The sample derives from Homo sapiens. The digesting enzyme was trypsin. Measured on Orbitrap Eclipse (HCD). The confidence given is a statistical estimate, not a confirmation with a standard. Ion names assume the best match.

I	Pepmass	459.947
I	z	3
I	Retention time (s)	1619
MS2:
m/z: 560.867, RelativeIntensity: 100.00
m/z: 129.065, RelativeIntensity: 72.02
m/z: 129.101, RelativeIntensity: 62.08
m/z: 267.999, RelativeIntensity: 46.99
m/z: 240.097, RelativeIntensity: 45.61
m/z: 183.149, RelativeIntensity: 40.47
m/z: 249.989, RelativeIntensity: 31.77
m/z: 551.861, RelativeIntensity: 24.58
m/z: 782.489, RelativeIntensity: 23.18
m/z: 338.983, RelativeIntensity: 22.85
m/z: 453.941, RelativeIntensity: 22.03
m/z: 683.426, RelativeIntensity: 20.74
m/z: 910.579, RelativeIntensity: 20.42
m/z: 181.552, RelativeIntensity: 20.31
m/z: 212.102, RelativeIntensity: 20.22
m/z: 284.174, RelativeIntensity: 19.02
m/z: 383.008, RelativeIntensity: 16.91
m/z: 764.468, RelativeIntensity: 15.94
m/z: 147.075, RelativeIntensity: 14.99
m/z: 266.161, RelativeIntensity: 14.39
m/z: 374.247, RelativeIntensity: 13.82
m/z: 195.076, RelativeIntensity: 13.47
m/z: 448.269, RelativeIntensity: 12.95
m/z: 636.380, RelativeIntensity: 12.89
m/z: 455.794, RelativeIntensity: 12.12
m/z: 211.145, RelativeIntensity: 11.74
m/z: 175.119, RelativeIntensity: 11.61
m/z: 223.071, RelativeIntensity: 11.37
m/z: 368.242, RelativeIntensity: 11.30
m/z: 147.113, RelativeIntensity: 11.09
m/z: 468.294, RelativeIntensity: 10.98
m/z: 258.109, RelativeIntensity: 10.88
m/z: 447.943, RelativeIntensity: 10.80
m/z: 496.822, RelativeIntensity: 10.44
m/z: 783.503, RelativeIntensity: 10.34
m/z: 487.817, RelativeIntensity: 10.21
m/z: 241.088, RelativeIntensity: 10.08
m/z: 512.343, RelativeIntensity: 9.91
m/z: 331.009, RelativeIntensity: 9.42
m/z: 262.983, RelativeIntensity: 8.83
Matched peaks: {"y1-H2O": 129.101, "y1": 147.113, "b2-H2O": 240.097, "b2": 258.109, "y2-H2O": 266.161, "y2": 284.174, "y10+++": 374.247, "prec-H2O+++": 453.941, "y8++": 455.794, "y4": 468.294, "y9++": 512.343, "y10-H2O++": 551.861, "y10++": 560.867, "y6": 683.426, "y7-H2O": 764.468, "y7": 782.489, "y8": 910.579}
Match: EQPLKVSKALHK (almost certain, 99%)
Modifications: none
Formula: C62H108N18O17
Share of listed intensity explained: 50%
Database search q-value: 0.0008
Neutral mass: 1376.819 Da